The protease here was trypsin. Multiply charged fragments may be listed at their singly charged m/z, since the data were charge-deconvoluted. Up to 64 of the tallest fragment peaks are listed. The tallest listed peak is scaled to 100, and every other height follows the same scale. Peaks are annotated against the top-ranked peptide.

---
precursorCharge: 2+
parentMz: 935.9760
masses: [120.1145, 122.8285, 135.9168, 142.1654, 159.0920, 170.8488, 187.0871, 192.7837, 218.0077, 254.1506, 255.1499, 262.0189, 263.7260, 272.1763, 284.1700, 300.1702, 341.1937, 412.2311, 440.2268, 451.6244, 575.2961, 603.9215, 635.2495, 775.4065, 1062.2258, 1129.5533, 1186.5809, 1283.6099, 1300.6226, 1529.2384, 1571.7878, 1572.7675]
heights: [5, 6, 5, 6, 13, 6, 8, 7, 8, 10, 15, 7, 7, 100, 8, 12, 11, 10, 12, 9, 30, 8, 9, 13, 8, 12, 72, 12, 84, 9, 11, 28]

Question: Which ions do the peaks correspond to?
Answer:
ion	m/z
y2	284.1700
y3	341.1937
y4	412.2311
y5	575.2961
y7	775.4065
y10	1129.5533
y11	1186.5809
y12	1300.6226
y15	1571.7878
b2	300.1702
y12-NH3	1283.6099
b4-H2O	440.2268
a2	272.1763
immonium W	159.0920

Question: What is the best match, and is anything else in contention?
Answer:
1. WIGTINGPQETVYAGHK | very strong

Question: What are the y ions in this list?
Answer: y2, y3, y4, y5, y7, y10, y11, y12 and y15.

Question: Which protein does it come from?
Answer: Ubiquitin-conjugating enzyme E2 C (LOC113494417, A0A7E5VK11, Trichoplusia ni), residues 62 to 78.